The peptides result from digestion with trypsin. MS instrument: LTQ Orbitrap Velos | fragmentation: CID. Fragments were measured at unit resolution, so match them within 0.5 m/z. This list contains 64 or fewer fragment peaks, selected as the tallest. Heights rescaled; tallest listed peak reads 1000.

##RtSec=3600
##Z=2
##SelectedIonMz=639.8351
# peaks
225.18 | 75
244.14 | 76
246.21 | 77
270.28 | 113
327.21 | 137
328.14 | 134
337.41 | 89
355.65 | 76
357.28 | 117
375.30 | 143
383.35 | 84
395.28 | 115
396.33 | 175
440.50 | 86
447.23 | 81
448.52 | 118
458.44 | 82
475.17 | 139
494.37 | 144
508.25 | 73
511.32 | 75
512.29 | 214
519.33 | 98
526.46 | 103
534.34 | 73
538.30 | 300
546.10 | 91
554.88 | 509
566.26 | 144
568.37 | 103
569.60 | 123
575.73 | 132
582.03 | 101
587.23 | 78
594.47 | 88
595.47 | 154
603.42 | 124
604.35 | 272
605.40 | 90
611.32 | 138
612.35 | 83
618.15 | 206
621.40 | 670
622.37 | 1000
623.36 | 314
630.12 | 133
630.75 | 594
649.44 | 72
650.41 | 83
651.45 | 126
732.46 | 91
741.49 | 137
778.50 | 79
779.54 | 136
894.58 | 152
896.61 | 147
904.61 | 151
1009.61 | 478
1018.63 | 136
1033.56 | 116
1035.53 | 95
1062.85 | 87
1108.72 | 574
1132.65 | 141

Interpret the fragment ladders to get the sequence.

The precursor is at m/z 639.8351, its charge is 2+, and its neutral mass is 1277.656 Da.

The y-ion series, read from the C-terminus, with a start of 19.018 (water plus a proton):
y2 246.21: +227.19 = a gap that could be A + R, or K/Q + V, or L/I + N
y3 375.30: +129.09 = E
y4 538.30: +163.00 = Y
y5 651.45: +113.15 = L/I
y6 779.54: +128.09 = K/Q
y7 894.58: +115.04 = D
y8 1009.61: +115.03 = D
y9 1108.72: +99.11 = V
What is left from the last y ion to MH+: 169.94 = a gap that could be A + V, or G + L/I

From a start of one proton (1.007), the b ions read from the N-terminal end:
b(n) 270.28: +269.27 = a gap that could be L/I + R
b(n) 741.49: +471.21 = unidentified residues
b(n) 904.61: +163.12 = Y
b(n) 1033.56: +128.95 = E
b(n) 1132.65: +99.09 = V
Taking water and the last b ion from MH+ leaves 128.00 = K/Q

So far the sequence reads {169.94}VDD(K/Q)LYEV(K/Q), with masses in place of the unread parts. I and L are not distinguished.

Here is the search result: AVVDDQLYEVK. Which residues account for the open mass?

AV accounts for the 169.94 gap (calc. 170.106).
Whole peptide: calculated 1277.650 Da, measured 1277.656.

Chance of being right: 0.99
Peak labels:
y2+	246.21
b3+	270.28
a4+ or y3-H2O+	357.28
y3+	375.30
y4+	538.30
y9++	554.88
b6-NH3+	611.32
prec-H2O++	630.75
y5+	651.45
b7+	741.49
y6+	779.54
y7+	894.58
b8+	904.61
y8+	1009.61
b9+	1033.56
y9+	1108.72
b10+	1132.65